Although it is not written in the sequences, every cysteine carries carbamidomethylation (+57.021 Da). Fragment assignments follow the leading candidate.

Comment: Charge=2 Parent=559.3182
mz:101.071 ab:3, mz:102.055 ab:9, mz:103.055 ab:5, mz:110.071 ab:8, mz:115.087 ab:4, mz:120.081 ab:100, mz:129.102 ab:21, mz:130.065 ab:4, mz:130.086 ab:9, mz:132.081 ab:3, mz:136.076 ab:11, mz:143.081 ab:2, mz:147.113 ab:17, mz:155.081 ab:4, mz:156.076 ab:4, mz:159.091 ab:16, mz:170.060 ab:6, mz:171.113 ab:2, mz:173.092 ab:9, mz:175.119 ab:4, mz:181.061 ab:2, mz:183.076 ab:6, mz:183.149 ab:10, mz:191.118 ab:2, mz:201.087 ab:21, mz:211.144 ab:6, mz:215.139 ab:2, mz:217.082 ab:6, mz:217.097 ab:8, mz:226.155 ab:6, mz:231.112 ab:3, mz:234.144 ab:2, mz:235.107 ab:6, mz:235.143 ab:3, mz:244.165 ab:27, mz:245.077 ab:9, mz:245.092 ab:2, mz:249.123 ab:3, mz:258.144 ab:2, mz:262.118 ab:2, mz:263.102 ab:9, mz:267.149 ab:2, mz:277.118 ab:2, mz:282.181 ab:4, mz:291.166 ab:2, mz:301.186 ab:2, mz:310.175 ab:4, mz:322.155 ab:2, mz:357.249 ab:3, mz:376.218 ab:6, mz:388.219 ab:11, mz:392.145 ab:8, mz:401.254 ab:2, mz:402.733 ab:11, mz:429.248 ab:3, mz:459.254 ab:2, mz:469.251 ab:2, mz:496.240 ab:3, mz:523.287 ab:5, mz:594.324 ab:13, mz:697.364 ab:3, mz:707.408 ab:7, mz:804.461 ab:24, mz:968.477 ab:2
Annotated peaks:
- Imm-Q, 101.071
- a1, 102.055
- Imm-F, 120.081
- y1-H2O, 129.102
- y1-NH3, 130.086
- y1, 147.113
- a2, 173.092
- b2-H2O, 183.076
- internal LP-CO, 183.149
- b2, 201.087
- internal LP, 211.144
- internal FT-H2O, 231.112
- internal FT, 249.123
- y2-NH3, 258.144
- internal ALP, 282.181
- y3, 376.218
- y7++, 402.733
- internal PLAF, 429.248
- y4, 523.287
- y5, 594.324
- y6, 707.408
- y7, 804.461
Leading candidate: EALPLAFTQK
Match probability: 99%
Modified residues: none; Formula: C52H84N12O15; Intensity explained: 58%; Cleavages seen: 7 of 9; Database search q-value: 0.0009; Neutral mass: 1116.622 Da; Peptide ends: one end was not made by the enzyme

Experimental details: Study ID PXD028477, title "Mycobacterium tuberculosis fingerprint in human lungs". The study's record names Homo sapiens and Mycobacterium tuberculosis H37Rv. Sample details: material: exhaled breath condensate; extract: total protein, trypsin digest. Digested with trypsin. Source instrument: Q Exactive HF-X.